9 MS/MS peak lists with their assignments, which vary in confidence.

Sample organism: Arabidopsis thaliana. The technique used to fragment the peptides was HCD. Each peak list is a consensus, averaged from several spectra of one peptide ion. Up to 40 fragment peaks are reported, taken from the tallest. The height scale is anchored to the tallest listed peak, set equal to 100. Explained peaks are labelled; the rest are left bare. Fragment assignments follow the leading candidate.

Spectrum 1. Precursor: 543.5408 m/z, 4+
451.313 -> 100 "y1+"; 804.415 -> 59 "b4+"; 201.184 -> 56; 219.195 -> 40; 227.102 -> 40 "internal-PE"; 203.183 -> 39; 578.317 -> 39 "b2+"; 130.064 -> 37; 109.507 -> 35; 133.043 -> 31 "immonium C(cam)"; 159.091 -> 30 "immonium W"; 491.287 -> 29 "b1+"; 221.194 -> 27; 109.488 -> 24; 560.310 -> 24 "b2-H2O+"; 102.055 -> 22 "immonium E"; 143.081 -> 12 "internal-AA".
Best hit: (+304.21)-WSPELAAAC(+57.02)EVW(+15.99)K(+304.21)
Confidence: probable

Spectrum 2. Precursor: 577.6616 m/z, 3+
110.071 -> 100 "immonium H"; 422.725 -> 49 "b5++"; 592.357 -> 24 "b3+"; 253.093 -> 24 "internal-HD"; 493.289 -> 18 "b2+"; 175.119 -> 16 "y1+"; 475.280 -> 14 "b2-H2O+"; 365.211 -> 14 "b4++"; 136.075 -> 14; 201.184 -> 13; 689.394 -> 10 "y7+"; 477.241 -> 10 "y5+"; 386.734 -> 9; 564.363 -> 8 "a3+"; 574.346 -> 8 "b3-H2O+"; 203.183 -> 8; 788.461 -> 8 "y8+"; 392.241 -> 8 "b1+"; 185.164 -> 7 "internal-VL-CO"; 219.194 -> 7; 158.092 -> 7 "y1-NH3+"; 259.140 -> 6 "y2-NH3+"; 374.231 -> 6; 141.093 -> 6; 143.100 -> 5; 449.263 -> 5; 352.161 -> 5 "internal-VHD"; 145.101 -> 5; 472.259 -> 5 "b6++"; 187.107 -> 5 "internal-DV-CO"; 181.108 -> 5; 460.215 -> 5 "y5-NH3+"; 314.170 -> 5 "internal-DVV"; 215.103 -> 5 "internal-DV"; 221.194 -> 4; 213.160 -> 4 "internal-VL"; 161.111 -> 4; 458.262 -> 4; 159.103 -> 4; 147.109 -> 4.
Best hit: (+304.21)-STVHDVVLVGGSTR
Confidence: secure

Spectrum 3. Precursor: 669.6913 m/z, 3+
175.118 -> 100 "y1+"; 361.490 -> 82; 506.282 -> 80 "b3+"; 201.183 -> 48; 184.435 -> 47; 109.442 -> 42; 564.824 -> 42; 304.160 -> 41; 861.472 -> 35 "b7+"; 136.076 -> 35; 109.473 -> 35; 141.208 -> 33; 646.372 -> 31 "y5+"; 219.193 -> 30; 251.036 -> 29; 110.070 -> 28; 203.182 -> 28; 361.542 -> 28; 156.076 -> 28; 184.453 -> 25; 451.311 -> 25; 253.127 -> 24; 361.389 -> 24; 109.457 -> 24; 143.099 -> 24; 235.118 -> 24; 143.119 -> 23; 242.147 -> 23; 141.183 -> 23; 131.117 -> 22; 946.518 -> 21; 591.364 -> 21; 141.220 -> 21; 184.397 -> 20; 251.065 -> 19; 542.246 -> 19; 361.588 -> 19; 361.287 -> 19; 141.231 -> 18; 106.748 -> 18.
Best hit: (+304.21)-SGGIQGGISNGEIINMR
Confidence: probable

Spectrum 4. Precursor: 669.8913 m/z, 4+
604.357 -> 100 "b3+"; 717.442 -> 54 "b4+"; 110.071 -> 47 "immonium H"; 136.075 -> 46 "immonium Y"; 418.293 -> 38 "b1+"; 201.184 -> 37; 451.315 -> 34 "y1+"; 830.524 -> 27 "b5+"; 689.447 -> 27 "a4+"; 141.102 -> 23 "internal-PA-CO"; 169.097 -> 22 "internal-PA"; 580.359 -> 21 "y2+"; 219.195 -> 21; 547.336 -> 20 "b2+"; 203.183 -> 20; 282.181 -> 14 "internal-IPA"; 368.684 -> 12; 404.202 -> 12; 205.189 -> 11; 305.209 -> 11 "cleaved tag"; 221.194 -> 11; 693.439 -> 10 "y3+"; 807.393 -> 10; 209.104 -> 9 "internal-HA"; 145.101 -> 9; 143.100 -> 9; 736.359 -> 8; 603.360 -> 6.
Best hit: (+304.21)-LEGIIPALETSHALAYLEK(+304.21)
Confidence: probable

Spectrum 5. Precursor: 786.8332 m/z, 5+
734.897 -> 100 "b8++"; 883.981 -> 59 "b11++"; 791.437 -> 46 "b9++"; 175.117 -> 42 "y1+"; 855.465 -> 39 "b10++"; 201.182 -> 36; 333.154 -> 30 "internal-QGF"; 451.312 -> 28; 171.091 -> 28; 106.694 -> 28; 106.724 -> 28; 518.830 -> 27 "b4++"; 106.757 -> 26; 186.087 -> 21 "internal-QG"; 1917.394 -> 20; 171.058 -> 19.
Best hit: (+304.21)-K(+304.21)LADNC(+57.02)TGLQGFLVFNAVGGGTGSGLGSLLLER
Confidence: uncertain

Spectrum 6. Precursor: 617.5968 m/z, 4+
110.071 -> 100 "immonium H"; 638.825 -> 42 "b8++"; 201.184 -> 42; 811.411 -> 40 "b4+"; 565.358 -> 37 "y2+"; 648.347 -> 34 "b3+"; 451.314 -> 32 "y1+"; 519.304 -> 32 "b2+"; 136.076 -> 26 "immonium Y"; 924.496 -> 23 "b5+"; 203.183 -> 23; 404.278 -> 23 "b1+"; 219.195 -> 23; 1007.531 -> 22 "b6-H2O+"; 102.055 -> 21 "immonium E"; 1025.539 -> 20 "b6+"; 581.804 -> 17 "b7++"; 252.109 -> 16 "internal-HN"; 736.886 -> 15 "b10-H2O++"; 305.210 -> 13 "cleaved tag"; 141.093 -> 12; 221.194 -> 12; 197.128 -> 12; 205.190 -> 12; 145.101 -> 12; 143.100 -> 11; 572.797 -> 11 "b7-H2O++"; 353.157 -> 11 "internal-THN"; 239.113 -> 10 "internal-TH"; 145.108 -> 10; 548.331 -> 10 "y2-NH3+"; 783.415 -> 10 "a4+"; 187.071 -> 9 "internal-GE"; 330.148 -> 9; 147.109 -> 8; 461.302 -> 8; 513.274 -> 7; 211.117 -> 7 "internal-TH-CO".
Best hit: (+304.21)-VDEYITHNLTLGEINK(+304.21)
Confidence: secure

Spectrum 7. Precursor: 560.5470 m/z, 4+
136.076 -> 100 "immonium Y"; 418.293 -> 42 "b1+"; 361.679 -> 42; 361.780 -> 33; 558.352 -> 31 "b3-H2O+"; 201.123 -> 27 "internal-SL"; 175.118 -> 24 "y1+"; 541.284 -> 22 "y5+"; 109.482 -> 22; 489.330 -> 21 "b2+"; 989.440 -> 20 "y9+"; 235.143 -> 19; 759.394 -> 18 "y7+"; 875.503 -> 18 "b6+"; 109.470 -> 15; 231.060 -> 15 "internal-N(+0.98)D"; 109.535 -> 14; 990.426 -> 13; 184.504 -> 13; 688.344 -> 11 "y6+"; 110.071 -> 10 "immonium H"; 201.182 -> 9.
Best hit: (+304.21)-LASLADLYVN(+0.98)DAFGTAHR
Confidence: probable

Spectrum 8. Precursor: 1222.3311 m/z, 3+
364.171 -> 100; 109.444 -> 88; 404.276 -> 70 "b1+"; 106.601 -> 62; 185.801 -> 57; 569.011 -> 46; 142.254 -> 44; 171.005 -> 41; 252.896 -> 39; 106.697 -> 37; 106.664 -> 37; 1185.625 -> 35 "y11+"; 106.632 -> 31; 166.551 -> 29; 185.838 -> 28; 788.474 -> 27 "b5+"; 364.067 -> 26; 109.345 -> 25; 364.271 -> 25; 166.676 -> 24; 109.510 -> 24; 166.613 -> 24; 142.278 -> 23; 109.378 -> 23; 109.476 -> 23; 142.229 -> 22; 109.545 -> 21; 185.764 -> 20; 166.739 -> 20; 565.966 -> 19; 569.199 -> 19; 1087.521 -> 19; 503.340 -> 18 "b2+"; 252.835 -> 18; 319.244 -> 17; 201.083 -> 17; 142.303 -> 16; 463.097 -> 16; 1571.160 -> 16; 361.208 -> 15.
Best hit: (+304.21)-VVGIDLGTTNSAVAAMEGGK(+304.21)PTIVTNAEGQR
Confidence: uncertain

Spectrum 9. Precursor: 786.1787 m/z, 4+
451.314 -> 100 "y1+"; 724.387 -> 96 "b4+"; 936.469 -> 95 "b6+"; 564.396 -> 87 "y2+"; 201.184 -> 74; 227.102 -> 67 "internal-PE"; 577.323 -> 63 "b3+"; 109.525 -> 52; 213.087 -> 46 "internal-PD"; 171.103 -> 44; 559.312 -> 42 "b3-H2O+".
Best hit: (+304.21)-NGTFPDPTSTDNPEFQIVLSIIK(+304.21)
Confidence: uncertain